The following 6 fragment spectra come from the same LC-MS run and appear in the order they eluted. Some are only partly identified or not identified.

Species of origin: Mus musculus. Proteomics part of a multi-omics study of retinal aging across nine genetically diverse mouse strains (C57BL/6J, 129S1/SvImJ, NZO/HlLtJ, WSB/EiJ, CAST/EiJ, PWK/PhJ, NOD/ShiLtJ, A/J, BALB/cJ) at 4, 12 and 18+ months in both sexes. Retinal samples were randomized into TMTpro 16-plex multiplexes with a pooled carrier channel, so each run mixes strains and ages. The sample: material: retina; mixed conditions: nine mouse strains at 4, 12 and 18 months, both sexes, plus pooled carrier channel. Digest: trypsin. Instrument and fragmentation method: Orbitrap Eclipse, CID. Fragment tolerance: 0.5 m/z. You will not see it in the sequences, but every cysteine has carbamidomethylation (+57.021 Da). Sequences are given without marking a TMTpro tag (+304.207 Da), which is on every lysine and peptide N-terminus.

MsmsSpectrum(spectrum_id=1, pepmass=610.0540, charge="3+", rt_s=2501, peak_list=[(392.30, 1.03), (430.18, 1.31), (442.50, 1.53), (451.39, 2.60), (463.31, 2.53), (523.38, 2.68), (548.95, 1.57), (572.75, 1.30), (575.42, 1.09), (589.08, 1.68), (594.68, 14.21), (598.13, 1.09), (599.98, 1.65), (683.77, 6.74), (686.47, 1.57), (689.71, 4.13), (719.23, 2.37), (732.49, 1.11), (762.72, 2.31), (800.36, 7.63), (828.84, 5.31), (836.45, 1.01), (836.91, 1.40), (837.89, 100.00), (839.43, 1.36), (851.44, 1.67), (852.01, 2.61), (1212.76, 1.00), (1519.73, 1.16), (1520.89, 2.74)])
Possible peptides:
- SAPATGGVKK	85%
Precursor mass error: +0.1 ppm
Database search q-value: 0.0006
Precursor neutral mass: 1827.140 Da
Order taken from the database: P3-T5, G6-K9
Fragment matches:
y(1)	451.39
y(8)++	683.77
y(9)++	719.23
b(1)	392.30
b(2)	463.31
b(5)	732.49
b(9)++	689.71

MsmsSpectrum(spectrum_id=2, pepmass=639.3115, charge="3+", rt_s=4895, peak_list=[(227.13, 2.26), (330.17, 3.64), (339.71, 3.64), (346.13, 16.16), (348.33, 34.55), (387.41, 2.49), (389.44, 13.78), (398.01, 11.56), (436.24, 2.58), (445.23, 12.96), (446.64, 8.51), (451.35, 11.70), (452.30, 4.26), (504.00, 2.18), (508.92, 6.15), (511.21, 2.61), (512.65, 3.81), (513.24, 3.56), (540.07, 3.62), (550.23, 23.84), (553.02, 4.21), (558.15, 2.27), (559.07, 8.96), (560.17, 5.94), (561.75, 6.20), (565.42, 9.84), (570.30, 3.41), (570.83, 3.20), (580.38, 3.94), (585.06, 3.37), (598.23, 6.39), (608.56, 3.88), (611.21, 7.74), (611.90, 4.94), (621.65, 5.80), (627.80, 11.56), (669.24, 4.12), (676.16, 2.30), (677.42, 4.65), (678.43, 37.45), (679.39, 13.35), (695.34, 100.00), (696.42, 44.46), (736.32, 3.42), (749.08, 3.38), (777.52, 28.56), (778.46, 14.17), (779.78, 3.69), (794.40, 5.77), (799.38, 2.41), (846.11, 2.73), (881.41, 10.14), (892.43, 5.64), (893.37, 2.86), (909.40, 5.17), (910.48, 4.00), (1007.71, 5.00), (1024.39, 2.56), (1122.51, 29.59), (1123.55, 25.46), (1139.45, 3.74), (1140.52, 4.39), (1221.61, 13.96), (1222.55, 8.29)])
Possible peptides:
- MEIVDDDVPSFHAH	99%
Precursor mass error: +1.1 ppm
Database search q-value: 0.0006
Source protein: Beta-crystallin B2 (Crybb2, P62696)
Precursor neutral mass: 1914.913 Da
Order taken from the database: F11-H12
Fragment matches:
y(2)	227.13
y(4)	511.21
y(5)	598.23
y(6)	695.34
y(6)++	348.33
y(7)	794.40
y(7)++	398.01
y(8)	909.40
y(9)	1024.39
y(9)++	512.65
y(10)	1139.45
y(10)++	570.30
y(12)+++	451.35
b(1)	436.24
b(2)	565.42
b(3)	678.43
b(4)	777.52
b(4)++	389.44
b(5)	892.43
b(7)	1122.51
b(8)	1221.61
b(13)++	881.41
y(3)-H2O	346.13
y(6)-H2O	677.42
b(3) M+1	679.39
y(6) M+1	696.42
b(4) M+1	778.46
b(5) M+1	893.37
b(7) M+1	1123.55
b(8) M+1	1222.55

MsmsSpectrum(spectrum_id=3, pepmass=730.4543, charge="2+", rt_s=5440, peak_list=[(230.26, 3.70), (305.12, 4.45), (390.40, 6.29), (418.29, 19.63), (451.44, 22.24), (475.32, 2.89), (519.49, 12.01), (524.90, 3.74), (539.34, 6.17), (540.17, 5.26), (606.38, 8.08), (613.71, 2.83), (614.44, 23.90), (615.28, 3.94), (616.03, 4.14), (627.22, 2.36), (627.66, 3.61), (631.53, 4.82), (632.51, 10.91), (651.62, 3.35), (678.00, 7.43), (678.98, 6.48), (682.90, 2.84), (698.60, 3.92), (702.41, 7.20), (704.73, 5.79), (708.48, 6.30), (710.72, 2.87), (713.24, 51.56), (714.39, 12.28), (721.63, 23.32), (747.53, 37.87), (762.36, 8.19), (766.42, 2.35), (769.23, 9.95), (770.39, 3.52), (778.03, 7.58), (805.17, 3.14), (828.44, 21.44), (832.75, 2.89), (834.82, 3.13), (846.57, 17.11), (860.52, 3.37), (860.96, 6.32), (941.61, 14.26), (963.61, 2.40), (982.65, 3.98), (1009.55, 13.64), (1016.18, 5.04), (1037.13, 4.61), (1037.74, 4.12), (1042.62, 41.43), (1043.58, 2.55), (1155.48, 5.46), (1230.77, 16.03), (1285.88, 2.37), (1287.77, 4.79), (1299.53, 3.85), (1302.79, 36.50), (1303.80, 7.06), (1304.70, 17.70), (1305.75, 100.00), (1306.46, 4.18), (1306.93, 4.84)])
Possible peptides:
- LTLDVYK	99%
Precursor mass error: -0.2 ppm
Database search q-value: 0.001
Source protein: ABC-type organic anion transporter ABCA8A (Abca8a, Q8K442)
Precursor neutral mass: 1458.894 Da
Order taken from the database: none
Fragment matches:
y(1)	451.44
y(4)	828.44
y(5)	941.61
y(6)	1042.62
b(1)	418.29
b(2)	519.49
b(3)	632.51
b(4)	747.53
b(5)	846.57
b(6)	1009.55
a(1)	390.40
y(2) or b(3)-H2O	614.44
precursor-H2O++	721.63
y(6) M+1	1043.58

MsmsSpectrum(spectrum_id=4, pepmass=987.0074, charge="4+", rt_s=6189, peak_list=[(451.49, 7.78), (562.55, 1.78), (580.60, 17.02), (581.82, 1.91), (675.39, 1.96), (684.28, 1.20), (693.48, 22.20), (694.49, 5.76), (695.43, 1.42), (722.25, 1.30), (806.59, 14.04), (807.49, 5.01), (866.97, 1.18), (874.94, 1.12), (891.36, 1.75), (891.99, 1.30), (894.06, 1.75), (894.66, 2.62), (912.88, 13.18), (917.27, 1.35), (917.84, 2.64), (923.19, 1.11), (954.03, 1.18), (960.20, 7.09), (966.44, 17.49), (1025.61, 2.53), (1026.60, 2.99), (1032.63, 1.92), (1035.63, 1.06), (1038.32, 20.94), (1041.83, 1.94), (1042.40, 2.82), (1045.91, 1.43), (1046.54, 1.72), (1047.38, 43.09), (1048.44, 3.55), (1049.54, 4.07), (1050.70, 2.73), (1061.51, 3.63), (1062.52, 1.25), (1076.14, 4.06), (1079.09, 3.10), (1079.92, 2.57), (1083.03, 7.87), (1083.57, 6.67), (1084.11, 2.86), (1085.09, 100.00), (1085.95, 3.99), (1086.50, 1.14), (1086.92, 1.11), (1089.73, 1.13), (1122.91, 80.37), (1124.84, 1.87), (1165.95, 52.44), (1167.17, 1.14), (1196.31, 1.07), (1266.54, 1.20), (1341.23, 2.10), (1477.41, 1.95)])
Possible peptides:
- ADPGGLLRLGM[+15.9949]DIMNHEVQSAMEESHILEK	55%
- MLNFVQNIQYYMMFEVMEPTWHILEK with an M+2 precursor	5%
The fragments do not clearly separate these candidates.
Precursor neutral mass: 3944.000 Da
Fragment matches under the best match:
y(1)	451.49
y(3)	693.48
y(4)	806.59
b(26)+++	1047.38
b(27)+++	1085.09
b(28)+++	1122.91
b(29)+++	1165.95
y(24)-H2O+++	1038.32
y(2) or y(7)++	580.60
y(3) M+1	694.49
y(4) M+1	807.49

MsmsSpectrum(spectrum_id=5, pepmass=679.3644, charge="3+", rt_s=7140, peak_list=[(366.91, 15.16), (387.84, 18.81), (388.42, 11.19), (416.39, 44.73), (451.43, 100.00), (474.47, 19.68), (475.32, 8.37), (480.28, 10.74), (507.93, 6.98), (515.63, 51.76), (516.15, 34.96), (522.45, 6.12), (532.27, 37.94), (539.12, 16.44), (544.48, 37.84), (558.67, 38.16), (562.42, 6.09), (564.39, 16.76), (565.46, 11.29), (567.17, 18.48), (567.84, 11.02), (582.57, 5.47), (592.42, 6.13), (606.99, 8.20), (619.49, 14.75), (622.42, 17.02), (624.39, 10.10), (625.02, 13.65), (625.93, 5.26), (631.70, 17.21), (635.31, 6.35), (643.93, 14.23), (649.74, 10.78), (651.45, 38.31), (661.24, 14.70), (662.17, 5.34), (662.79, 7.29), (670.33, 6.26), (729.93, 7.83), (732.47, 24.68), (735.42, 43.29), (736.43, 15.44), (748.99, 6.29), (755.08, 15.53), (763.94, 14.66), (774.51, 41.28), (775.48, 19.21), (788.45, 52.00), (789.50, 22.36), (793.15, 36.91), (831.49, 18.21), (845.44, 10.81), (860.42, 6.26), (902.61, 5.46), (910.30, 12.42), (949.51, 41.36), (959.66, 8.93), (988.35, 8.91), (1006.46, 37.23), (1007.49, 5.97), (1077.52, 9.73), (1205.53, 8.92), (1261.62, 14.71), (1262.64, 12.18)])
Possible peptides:
- AGSVLVQAGPWVGYEQA	90%
Precursor mass error: +0.7 ppm
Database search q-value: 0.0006
Source protein: Beta-crystallin B2 (Crybb2, P62696)
Precursor neutral mass: 2035.071 Da
Order taken from the database: A1-V4, P10-V12, Q16-A17
Fragment matches:
y(5)	567.17
y(8)	949.51
y(9)	1006.46
y(10)	1077.52
y(11)	1205.53
b(4)	619.49
b(5)	732.47
b(5)++	366.91
b(6)	831.49
b(6)++	416.39
b(7)	959.66
b(8)++	515.63
b(9)++	544.48
b(12)++	735.42
b(13)++	763.94
b(14)++	845.44
b(15)++	910.30
b(13)-H2O++	755.08
y(9) M+1	1007.49

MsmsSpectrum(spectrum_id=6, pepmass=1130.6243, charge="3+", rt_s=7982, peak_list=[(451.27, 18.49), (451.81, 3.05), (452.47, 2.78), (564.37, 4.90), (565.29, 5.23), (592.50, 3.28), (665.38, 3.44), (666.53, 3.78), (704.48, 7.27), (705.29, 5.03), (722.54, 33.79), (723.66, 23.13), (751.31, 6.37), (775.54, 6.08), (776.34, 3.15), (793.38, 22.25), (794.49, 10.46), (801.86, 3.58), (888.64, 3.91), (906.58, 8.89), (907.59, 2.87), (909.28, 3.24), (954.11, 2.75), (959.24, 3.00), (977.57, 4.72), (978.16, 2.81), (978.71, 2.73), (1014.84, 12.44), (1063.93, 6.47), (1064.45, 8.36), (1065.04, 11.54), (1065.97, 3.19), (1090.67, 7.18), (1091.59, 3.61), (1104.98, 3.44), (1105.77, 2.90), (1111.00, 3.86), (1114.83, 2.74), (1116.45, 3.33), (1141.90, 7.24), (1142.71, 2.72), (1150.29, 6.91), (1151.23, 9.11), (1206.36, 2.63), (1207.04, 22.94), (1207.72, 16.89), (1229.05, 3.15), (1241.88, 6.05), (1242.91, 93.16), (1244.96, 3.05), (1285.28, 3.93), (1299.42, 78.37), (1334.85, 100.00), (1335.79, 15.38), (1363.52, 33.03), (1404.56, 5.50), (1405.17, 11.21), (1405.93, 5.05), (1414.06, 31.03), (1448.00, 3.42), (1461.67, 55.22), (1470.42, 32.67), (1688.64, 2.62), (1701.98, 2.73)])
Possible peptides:
- N[+0.9840]DANPETHAFVTSPEIVTALAIAGTLK	60%
- NDAN[+0.9840]PETHAFVTSPEIVTALAIAGTLK	35%
The peaks do not settle the modification site.
Source protein: Aconitate hydratase, mitochondrial (Aco2, Q99KI0)
Precursor neutral mass: 3388.851 Da
Fragment matches under the best match:
y(1)	451.27
y(2)	564.37
y(3)	665.38
y(4)	722.54
y(5)	793.38
y(6)	906.58
y(7)	977.57
y(8)	1090.67
b(11)++	751.31
b(12)++	801.86
b(16)++	1014.84
b(17)++	1064.45
b(20)++	1207.04
b(21)++	1242.91
b(22)++	1299.42
b(23)++	1334.85
b(24)++	1363.52
b(25)++	1414.06
b(26)++	1470.42
y(4)-H2O	704.48
y(5)-H2O	775.54
y(6)-H2O	888.64
b(25)-NH3++ or b(25)-H2O++	1405.17
b(26)-NH3++ or b(26)-H2O++	1461.67
y(5) M+1	794.49
y(6) M+1	907.59
y(8) M+1	1091.59